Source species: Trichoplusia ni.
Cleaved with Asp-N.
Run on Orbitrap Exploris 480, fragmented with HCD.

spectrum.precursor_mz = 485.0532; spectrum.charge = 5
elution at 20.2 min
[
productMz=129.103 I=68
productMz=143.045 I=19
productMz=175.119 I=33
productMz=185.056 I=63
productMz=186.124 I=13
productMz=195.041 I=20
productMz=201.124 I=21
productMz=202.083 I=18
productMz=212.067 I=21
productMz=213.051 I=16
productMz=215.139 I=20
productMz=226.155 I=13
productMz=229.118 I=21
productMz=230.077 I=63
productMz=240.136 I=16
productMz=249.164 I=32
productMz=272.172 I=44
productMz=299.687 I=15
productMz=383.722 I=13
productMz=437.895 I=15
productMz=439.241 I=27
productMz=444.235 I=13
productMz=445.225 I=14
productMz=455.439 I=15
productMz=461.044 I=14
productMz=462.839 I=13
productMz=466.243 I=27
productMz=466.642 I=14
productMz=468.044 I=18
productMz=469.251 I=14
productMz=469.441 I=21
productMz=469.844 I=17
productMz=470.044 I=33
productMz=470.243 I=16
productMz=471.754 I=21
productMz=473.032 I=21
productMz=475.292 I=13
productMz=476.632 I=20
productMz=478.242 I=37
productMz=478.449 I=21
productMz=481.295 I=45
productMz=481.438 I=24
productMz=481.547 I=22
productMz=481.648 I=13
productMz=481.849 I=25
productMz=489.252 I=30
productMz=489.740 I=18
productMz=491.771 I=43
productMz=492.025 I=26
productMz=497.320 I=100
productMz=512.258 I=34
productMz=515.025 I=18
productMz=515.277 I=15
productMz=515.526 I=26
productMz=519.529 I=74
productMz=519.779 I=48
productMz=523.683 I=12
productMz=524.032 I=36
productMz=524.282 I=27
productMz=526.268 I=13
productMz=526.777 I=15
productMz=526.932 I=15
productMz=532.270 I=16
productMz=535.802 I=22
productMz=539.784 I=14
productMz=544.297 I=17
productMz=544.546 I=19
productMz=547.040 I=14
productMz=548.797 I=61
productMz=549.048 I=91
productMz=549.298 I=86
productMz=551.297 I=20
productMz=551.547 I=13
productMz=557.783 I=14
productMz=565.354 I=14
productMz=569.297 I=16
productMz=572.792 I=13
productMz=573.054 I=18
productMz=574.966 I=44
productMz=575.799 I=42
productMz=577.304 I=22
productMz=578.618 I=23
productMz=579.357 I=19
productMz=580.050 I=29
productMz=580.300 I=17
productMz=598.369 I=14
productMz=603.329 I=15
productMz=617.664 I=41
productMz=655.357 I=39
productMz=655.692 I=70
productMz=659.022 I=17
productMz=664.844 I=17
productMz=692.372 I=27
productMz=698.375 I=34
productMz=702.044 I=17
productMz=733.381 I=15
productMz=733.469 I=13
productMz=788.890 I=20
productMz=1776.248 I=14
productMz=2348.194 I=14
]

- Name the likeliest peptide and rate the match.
  DNVEIKKEHEEKSQETPKPR [high]

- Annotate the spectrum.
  {"175.119": "y1", "202.083": "a2", "212.067": "b2-18", "213.051": "b2-17", "230.077": "b2", "249.164": "y4^2", "272.172": "y2", "299.687": "y5^2", "439.241": "y18^5", "470.243": "b8-17^2", "471.754": "y8^2", "481.648": "p-17^5", "481.849": "p-17^5 M+1", "489.252": "y12^3", "497.320": "y4", "532.270": "y13^3", "535.802": "y9^2", "574.966": "y14^3", "598.369": "y5", "617.664": "y15^3", "655.357": "y16^3", "655.692": "y16^3 M+1", "664.844": "y11^2", "698.375": "y17^3", "733.381": "y12^2", "788.890": "y13-18^2"}